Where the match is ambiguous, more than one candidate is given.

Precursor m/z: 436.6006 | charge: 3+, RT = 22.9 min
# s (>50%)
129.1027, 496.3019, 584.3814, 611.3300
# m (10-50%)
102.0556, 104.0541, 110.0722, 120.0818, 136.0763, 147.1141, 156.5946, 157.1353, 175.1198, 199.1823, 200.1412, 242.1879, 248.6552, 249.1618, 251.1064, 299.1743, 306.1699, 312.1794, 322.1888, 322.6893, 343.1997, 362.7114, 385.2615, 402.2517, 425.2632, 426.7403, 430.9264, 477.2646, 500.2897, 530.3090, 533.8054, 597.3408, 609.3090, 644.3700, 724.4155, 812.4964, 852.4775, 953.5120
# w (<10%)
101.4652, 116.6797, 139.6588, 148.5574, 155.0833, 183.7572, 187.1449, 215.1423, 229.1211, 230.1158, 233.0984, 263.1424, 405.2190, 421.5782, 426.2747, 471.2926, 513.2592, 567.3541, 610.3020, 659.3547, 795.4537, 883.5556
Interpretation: KLLTGALDALHR - 99%
Modifications: none
Chemical formula: C58H102N18O16
Monoisotopic mass: 1306.7721 Da
Mass error: +6.0 ppm
Share of listed intensity explained: 48%
Backbone bonds with an ion: 10 of 11
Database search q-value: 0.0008
Order not shown by the fragments: K1-L2
Peak labels: 175.12 y1 +R | 312.18 y2 +H | 156.59 y2++ | 425.26 y3 +L | 496.30 y4 +A | 248.66 y4++ | 611.33 y5 +D | 306.17 y5++ | 724.42 y6 +L | 362.71 y6++ | 795.45 y7 +A | 852.48 y8 +G | 426.74 y8++ | 477.26 y9++ +T | 533.81 y10++ +L | 242.19 b2 +KL | 584.38 b6 | 812.50 b8 +LD | 567.35 b6-NH3 | 430.93 p-NH3+++ | 187.14 int. LT-CO | 215.14 int. LT | 229.12 int. LD | 230.12 int. TGA | 322.19 int. ALH | 343.20 int. LTGA | 110.07 imm. H

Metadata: In terms of species, the sample is from Desulfofundulus sp. TPOSR. Conditions of this sample: strain: TPOSR (DSM 110707); genome: GCF_011393055.1; material: cells; treatment: methanol (20 mM) as electron donor; time: mid-exponential phase. The sample was digested using trypsin. These are HCD spectra acquired on Orbitrap Exploris 480.